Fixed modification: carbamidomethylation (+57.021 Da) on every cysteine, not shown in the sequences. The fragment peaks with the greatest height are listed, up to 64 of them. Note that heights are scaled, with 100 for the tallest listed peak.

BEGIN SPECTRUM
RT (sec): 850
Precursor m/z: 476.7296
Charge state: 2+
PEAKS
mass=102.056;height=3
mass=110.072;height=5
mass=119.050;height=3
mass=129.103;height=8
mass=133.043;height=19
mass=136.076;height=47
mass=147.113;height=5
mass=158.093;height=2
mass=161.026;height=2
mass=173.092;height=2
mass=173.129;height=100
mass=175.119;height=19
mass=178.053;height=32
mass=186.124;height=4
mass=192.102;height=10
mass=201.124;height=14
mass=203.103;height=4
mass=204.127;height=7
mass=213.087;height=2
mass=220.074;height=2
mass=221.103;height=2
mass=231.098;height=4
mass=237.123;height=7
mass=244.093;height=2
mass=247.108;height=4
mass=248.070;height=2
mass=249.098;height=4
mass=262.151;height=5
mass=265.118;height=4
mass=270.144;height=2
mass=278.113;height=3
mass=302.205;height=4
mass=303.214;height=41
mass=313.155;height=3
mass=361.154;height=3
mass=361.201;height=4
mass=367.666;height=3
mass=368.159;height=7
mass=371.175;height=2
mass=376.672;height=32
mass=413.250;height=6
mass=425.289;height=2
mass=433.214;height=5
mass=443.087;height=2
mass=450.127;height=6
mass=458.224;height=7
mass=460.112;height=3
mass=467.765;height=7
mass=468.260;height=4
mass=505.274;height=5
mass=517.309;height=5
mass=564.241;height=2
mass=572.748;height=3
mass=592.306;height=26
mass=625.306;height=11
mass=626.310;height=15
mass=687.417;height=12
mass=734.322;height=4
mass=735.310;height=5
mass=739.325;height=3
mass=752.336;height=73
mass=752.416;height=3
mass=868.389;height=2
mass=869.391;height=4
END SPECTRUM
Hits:
- SICSSDKR	99%
Chemical formula: C36H65N13O15S | Monoisotopic mass: 951.4444 Da | Precursor mass error: +0.3 ppm | Share of listed intensity explained: 57% | Cleavages seen: 6 of 7 | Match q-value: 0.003 | Protein: Histone deacetylase 1 (HDAC1, Q13547) | Protein positions: 406-413 | Taxon: Homo sapiens | Precursor neutral mass: 951.445 Da
What each peak is:
m/z 133.043: immonium C(cam)
m/z 158.093: y1-17
m/z 173.129: a2
m/z 175.119: y1
m/z 201.124: b2
m/z 220.074: int. CS-28
m/z 248.070: int. CS
m/z 303.214: y2
m/z 361.154: b3
m/z 367.666: y6-18^2
m/z 368.159: y6-17^2
m/z 376.672: y6^2
m/z 433.214: y7^2
m/z 450.127: int. CSSD
m/z 505.274: y4
m/z 592.306: y5
m/z 734.322: y6-18
m/z 735.310: y6-17
m/z 752.336: y6

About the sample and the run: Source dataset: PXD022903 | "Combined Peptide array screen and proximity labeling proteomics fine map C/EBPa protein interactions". The analysed material came from Homo sapiens. Sample details: strain: NB4; material: cells; extract: neutravidin pulldown of biotinylated proteins; method: BioID, label-free DDA, Q Exactive HF-X. The protein sample was treated with trypsin for digestion. The data were collected using HCD fragmentation.